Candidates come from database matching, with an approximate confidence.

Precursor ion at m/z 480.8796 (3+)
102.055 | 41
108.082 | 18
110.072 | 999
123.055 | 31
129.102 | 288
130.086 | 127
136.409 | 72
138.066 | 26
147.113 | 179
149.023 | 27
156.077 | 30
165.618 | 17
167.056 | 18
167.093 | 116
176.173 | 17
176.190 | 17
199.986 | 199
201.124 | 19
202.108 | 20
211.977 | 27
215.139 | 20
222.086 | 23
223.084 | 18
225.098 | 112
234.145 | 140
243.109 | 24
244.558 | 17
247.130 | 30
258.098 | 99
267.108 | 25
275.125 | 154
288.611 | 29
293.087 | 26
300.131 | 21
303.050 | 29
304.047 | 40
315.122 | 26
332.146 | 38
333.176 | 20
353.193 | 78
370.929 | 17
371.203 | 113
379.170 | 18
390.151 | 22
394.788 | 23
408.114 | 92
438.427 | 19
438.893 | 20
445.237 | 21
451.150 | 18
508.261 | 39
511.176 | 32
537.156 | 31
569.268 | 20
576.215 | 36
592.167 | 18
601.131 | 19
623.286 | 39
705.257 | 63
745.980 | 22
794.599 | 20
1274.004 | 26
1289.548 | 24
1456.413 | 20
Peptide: HHED[+57.0215]EIDHHSK
Probability correct: 40%
Close rivals: HHE[+57.0215]DEIDHHSK (25%); HH[+57.0215]EDEIDHHSK (5%)
Assigned peaks (top candidate):
- 102.055: immonium E
- 110.072: immonium H
- 129.102: y1-H2O+
- 130.086: y1-NH3+
- 138.066: b2++
- 147.113: y1+
- 225.098: int. HS
- 234.145: y2+
- 247.130: a2+
- 267.108: int. HE
- 275.125: b2+
- 288.611: b4++
- 353.193: y3-H2O+
- 371.203: y3+
- 390.151: int. DHH
- 508.261: y4+
- 576.215: b4+
- 623.286: y5+
- 705.257: b5+

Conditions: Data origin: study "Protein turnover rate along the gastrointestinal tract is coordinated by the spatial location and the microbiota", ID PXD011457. This sample is of Mus musculus origin. Sample details: fraction: SAX fraction pH 3. The protease here was trypsin. Fragmentation was carried out by HCD.